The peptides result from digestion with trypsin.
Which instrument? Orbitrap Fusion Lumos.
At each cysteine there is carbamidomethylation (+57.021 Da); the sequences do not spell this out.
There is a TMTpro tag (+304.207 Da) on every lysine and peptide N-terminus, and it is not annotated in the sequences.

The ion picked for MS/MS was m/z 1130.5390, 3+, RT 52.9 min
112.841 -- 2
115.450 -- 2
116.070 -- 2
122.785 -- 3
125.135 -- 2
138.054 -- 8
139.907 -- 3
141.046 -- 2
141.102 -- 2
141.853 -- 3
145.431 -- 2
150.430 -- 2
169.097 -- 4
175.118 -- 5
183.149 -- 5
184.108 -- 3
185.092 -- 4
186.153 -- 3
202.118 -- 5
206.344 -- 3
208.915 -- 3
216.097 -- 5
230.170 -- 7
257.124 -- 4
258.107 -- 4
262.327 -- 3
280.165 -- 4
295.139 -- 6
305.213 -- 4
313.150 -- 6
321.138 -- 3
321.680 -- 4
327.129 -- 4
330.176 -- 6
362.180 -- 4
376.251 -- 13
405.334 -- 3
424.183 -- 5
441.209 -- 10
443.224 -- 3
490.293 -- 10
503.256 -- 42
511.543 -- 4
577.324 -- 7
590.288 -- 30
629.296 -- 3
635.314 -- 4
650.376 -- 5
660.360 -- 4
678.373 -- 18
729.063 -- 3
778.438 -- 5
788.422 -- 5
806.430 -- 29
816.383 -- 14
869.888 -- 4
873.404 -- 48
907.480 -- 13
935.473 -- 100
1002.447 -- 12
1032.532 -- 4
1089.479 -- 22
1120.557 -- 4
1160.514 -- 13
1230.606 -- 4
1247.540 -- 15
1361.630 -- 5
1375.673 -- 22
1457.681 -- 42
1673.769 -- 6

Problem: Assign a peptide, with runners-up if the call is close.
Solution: ANSTQEPSQQPASSGASPLSASEGPESPGSSR
Confidence: very high, 99%

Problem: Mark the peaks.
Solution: 141.102 (internal PA-CO), 169.097 (internal PA), 175.118 (y1), 185.092 (internal PS), 216.097 (internal SQ), 257.124 (internal QQ), 258.107 (internal QE), 295.139 (internal PSQ-H2O), 305.213 (intact tag), 313.150 (internal PSQ), 376.251 (b1), 441.209 (internal PSQQ), 490.293 (b2), 503.256 (y5), 577.324 (b3), 590.288 (y6), 650.376 (a4), 660.360 (b4-H2O), 678.373 (b4), 778.438 (a5), 788.422 (b5-H2O), 806.430 (b5), 816.383 (y8), 873.404 (y9), 907.480 (a6), 935.473 (b6), 1002.447 (y10), 1032.532 (b7), 1089.479 (y11), 1160.514 (y12), 1247.540 (y13), 1375.673 (b10), 1457.681 (y15)